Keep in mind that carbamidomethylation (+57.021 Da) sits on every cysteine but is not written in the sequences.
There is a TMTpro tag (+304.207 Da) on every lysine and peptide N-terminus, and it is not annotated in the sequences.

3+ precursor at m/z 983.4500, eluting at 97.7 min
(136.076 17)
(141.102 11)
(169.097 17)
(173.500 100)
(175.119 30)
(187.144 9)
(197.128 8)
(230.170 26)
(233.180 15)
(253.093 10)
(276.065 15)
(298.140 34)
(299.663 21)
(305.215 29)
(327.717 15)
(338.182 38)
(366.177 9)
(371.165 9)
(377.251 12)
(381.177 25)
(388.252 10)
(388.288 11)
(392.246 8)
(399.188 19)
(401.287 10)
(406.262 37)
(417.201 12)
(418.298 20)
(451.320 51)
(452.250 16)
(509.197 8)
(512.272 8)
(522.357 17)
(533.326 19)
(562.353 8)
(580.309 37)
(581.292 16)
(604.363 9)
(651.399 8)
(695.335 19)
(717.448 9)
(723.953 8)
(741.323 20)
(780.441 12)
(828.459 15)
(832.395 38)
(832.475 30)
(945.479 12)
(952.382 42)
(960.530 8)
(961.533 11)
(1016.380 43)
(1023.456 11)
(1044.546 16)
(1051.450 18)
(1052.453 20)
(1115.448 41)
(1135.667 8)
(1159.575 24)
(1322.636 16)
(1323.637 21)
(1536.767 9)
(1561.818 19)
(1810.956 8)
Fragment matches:
* 175.12 = y1 +R
* 338.18 = y2 +Y
* 580.31 = y4 +IE
* 695.34 = y5 +D
* 832.40 = y6 +H
* 945.48 = y7 +L
* 1044.55 = y8 +V
* 1159.58 = y9 +D
* 1322.64 = y10 +Y
* 1536.77 = y12 +TL
* 452.25 = b1 +M[Oxidation]
* 581.29 = b2 +E
* 741.32 = b3 +C
* 1016.38 = b5 +CD
* 1115.45 = b6 +V
* 952.38 = b5-CH4SO
* 1051.45 = b6-CH4SO
* 298.14 = internal-PAE
* 366.18 = internal-LHD
* 399.19 = internal-PAET
* 512.27 = internal-PAETL
* 136.08 = imm(Y)
* 305.22 = cleaved tag
* 1052.45 = b6-CH4SO 13C
* 1323.64 = y10 13C
Best hit: M[Oxidation]ECCDVPAETLYDVLHDIEYR
Certainty: 99%
Alternative assignments: none
Modified residues: oxidation on M1
Elemental formula: C120[13C]7H195N29[15N]2O43S3
Backbone bonds with an ion: 15 of 20
Organism: Rattus norvegicus
Neutral mass: 2947.328 Da
Residues the ladder does not order: C4-D5, P7-E9, T10-L11, I18-E19

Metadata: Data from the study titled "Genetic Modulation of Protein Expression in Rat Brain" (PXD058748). The sample was taken from Rattus norvegicus. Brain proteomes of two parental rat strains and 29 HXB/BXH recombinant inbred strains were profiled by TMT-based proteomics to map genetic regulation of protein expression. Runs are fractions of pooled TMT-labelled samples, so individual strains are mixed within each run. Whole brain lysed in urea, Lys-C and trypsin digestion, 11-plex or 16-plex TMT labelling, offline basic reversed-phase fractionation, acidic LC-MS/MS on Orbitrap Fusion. Conditions of this sample: material: whole brain. The enzyme used for digestion was trypsin. Fragment spectra were generated by HCD and measured on Orbitrap Fusion.